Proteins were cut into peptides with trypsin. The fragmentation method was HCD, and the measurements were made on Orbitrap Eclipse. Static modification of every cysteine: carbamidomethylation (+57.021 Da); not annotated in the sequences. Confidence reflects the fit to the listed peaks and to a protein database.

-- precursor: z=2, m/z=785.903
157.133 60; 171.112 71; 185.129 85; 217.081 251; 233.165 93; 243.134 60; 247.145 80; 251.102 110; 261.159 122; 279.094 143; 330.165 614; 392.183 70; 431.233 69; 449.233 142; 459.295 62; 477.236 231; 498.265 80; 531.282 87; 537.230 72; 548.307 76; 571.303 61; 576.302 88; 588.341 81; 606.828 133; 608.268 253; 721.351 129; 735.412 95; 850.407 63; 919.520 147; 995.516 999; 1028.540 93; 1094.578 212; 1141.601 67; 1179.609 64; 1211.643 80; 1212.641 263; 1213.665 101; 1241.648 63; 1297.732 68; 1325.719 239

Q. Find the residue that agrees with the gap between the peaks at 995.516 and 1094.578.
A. The gap is 99.062, which matches valine (V), residue mass 99.068.

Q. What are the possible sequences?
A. TDLFVPYFEAIQK [near certain]

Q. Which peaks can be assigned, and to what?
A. [(157.133, "int(AI-CO)"), (185.129, "int(AI)"), (217.081, "b2"), (233.165, "int(LF-CO)"), (247.145, "int(FV)"), (261.159, "int(LF)"), (330.165, "b3"), (459.295, "y4"), (477.236, "b4"), (498.265, "y8^2"), (537.230, "int(PYFE)"), (548.307, "a5"), (571.303, "y5-NH3"), (576.302, "b5"), (588.341, "y5"), (608.268, "int(PYFEA)"), (721.351, "int(PYFEAI)"), (735.412, "y6"), (995.516, "y8"), (1094.578, "y9"), (1241.648, "y10")]